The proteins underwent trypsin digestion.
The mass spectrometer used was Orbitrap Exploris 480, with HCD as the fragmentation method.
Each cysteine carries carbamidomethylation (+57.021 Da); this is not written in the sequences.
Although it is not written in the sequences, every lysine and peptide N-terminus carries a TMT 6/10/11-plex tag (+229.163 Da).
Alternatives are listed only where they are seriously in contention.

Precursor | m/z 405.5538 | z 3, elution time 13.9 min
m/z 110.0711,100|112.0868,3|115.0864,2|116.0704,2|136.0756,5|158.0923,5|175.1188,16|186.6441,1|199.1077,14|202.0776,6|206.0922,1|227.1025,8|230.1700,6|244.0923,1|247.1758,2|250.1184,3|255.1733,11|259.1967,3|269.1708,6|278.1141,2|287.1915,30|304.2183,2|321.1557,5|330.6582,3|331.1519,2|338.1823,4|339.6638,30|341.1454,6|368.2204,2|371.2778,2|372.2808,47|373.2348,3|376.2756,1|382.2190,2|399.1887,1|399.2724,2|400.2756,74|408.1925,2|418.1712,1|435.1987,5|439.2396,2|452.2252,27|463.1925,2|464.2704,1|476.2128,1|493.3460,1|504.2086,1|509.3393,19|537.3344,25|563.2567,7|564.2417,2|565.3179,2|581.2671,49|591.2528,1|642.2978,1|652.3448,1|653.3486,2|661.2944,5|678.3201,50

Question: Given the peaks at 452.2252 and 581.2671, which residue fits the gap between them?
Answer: A residue mass of 129.0426, that of glutamate (E), matches the observed gap of 129.0419.

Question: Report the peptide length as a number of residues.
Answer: Residues: 8.

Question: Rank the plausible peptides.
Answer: GIHPENYR [almost certain]

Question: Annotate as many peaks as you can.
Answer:
175.12,y1
338.18,y2
452.23,y3
581.27,y4
678.32,y5
339.66,y5^2
408.19,y6^2
287.19,b1
400.28,b2
537.33,b3
269.17,b3^2
382.22,b5^2
439.24,b6^2
158.09,y1-17
321.16,y2-17
435.20,y3-17
563.26,y4-18
564.24,y4-17
661.29,y5-17
330.66,y5-18^2
331.15,y5-17^2
399.19,y6-18^2
259.20,a1
372.28,a2
509.34,a3
199.11,internal-PE-28
227.10,internal-PE
244.09,internal-EN
250.12,internal-NY-28
278.11,internal-NY
341.15,internal-PEN
504.21,internal-PENY
110.07,imm. H
112.09,imm. R-17
136.08,imm. Y
230.17,tag ion

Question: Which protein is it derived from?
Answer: Large ribosomal subunit protein bL31B (rpmE2, A0A1Z3W578, Chryseobacterium indologenes), residues 4 to 11; number of other genes with the same peptide: 1.

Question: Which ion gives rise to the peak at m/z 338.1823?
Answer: What appears at m/z 338.1823 is y2, namely the last 2 residues (YR), charge 1+.

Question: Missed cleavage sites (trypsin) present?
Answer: Count: 0.